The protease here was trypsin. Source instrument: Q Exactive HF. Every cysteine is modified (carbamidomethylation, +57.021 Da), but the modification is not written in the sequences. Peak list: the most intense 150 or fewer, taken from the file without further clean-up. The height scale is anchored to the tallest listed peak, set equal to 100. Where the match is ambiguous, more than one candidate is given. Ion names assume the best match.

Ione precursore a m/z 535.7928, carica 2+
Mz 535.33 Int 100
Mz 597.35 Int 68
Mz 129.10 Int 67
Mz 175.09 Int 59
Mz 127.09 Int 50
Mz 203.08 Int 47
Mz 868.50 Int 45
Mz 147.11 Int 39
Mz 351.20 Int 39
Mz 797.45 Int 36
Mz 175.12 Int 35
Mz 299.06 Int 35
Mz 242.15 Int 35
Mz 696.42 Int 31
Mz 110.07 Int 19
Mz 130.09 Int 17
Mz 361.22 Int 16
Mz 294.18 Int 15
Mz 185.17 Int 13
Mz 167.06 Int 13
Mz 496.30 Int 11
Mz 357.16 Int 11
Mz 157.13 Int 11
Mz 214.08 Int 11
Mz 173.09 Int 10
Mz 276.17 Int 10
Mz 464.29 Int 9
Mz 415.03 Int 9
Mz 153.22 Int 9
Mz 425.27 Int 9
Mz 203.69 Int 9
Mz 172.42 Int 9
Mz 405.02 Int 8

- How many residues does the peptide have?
  Length: 10 residues.

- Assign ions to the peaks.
  175.12	y1
425.27	y3
496.30	y4
597.35	y5
696.42	y6
797.45	y7
868.50	y8
203.08	b2
357.16	b4-H2O
175.09	a2
173.09	internal AT
110.07	immonium H

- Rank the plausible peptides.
  AMATVTALHR
Posterior probability: 99%

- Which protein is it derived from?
  Fructose-bisphosphate aldolase B (ALDOB, P05062), residues 250 to 259.

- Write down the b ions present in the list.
  b2.